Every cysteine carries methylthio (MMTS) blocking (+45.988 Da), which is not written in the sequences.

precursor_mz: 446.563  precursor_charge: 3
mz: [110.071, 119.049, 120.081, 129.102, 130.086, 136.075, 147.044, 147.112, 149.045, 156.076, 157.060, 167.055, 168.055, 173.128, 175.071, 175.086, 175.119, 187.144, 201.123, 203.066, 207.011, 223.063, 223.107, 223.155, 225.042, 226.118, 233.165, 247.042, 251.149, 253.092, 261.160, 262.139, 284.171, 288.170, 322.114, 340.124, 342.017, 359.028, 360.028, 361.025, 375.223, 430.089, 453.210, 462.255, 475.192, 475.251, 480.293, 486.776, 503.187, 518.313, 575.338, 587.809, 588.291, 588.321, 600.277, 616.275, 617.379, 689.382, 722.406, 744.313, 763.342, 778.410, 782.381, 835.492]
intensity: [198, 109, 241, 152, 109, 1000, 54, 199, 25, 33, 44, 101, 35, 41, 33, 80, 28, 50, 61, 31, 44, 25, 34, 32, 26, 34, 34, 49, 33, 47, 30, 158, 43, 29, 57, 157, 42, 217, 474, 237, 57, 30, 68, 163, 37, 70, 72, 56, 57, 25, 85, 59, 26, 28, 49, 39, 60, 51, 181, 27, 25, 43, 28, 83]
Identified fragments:
110.071 immonium H
120.081 immonium F
129.102 y1-H2O
130.086 y1-NH3
136.075 immonium Y
147.112 y1
173.128 LS-CO internal
175.071 SD-CO internal
201.123 LS internal
203.066 SD internal
223.107 a2
223.155 HI-CO internal
233.165 IF-CO internal
251.149 HI internal
253.092 DH internal
261.160 IF internal
262.139 y2
288.170 y5++
322.114 SDH-H2O internal
340.124 SDH internal
375.223 y3
453.210 SDHI internal
462.255 y4
475.192 a4
486.776 y8++
503.187 b4
575.338 y5
587.809 y10++
616.275 b5
722.406 y6
763.342 b6
835.492 y7
Candidate: YSDHIFLSLDK
Confidence: 0.99
Other candidates: none
Monoisotopic mass: 1336.6663 Da | Intensity explained: 61% | Protein match: Methionine--tRNA ligase, cytoplasmic (MES1, P00958) | Protein positions: 378-388 | Precursor neutral mass: 1336.667 Da | Stretches of unproven order: S2-D3

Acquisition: The sample is from Saccharomyces cerevisiae. The sample: material: whole cell lysate, affinity pulldown eluate; medium: YPD; time: mid-exponential phase. Protease used: trypsin. These spectra were measured on Q Exactive.